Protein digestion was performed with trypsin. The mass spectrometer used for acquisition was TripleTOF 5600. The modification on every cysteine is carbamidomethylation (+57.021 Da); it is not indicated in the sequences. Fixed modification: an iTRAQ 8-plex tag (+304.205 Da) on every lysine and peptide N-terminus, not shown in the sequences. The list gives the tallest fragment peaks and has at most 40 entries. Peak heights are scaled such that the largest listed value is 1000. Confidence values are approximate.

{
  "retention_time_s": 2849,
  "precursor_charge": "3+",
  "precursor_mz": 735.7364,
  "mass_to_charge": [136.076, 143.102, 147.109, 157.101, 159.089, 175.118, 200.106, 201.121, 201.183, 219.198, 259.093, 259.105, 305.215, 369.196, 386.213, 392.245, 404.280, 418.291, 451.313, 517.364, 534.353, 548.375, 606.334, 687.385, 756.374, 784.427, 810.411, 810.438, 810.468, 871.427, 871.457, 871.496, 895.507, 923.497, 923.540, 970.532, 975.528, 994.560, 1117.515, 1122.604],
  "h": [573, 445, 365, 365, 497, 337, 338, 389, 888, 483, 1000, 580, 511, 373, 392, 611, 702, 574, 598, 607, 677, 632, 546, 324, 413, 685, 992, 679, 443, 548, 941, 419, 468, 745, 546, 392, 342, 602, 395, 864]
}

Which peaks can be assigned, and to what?
871.457 y8
1122.604 b8
923.497 b6
404.280 b1
784.427 y7
810.438 b5
994.560 b7
606.334 b3
386.213 y3
970.532 y9
175.118 y1
687.385 y6

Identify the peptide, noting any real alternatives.
VSDFGLAQLVSPLSTPNR
How sure: 0.99

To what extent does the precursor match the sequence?
Calculated m/z 735.7442 implies an error of -10.6 ppm.

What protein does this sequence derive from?
Protein kinase domain-containing protein (Ahy_A05g022774, A0A445D1G3), residues 492 to 509.

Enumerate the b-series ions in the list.
b1, b3, b5, b6, b7 and b8.